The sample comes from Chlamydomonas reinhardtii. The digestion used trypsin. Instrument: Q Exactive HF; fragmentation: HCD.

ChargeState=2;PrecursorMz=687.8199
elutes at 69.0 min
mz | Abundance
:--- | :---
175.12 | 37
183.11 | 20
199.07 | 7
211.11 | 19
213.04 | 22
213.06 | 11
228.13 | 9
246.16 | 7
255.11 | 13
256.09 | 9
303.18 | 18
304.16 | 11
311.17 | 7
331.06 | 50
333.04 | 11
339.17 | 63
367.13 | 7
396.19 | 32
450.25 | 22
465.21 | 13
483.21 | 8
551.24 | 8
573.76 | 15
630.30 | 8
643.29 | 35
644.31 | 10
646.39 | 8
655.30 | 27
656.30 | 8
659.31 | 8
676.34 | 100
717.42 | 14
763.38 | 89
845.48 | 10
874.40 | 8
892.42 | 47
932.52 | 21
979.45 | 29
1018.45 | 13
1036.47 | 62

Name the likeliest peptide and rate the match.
{"(pyro)-QVQGSESPEFQR": 0.99}

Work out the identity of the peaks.
676.34  y5
763.38  y6
339.17  b3
1036.47  y9
892.42  y7
175.12  y1
396.19  b4
979.45  y8
450.25  y3
183.11  a2
211.11  b2
303.18  y2
573.76  y10-H2O 2+
465.21  b5-H2O
228.13  VQ internal
874.40  y7-H2O
311.17  a3